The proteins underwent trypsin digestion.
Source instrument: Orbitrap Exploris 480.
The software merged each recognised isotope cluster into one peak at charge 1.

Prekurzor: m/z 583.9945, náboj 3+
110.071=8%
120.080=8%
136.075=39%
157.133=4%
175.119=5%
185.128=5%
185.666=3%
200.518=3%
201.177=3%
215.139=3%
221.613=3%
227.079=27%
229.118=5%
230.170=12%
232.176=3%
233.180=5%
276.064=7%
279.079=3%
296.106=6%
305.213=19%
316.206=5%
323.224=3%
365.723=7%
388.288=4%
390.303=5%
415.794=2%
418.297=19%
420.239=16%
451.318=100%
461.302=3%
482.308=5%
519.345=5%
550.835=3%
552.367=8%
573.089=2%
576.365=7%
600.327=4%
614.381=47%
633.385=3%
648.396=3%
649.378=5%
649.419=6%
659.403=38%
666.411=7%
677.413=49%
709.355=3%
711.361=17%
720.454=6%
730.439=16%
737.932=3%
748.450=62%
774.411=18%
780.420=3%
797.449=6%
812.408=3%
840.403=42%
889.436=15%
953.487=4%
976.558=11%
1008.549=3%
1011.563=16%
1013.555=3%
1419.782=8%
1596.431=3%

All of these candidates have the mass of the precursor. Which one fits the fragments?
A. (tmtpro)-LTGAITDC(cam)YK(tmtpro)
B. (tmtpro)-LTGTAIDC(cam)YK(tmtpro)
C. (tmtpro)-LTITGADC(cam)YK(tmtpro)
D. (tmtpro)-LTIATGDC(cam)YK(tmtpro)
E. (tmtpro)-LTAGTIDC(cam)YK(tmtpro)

The answer is B. b and y ions matched: 8 for A, 10 for B, 7 for C, 7 for D and 8 for E.

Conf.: 99%
Annotated peaks: 136.075 = imm(Y); 157.133 = int. AI-CO; 185.128 = int. AI; 229.118 = int. ID; 276.064 = int. DC(cam); 305.213 = cleaved tag; 390.303 = a1; 418.297 = b1; 451.318 = y1; 519.345 = b2; 576.365 = b3; 614.381 = y2; 649.419 = a4; 659.403 = b4-H2O; 677.413 = b4; 720.454 = a5; 730.439 = b5-H2O; 748.450 = b5; 774.411 = y3; 889.436 = y4; 976.558 = b7